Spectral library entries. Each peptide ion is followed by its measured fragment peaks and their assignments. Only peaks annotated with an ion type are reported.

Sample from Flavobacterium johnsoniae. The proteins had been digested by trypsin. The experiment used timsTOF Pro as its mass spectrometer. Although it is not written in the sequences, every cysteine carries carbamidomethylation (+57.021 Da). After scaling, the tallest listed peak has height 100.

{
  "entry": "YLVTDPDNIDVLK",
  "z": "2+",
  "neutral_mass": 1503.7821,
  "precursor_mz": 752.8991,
  "peaks": [[249.158,36.40,"a2"],[277.153,76.51,"b2"],[316.149,5.90,"int VTD"],[327.128,6.07,"int PDN"],[376.223,25.56,"b3"],[474.294,10.52,"y4"],[477.268,13.31,"b4"],[514.767,10.64,"y9++"],[555.237,5.57,"int PDNID"],[565.283,7.94,"y10++"],[574.284,15.26,"b5-H2O"],[592.295,25.63,"b5"],[614.825,11.18,"y11++"],[654.307,6.36,"int PDNIDV"],[689.344,4.03,"b6"],[701.421,4.90,"y6"],[913.497,100.00,"y8"],[1028.524,63.48,"y9"],[1111.582,6.15,"y10-H2O"],[1129.572,49.46,"y10"],[1211.637,19.24,"y11-NH3"],[1228.645,46.51,"y11"],[1504.794,22.45,"precursor"]]
}
Reliability: 99%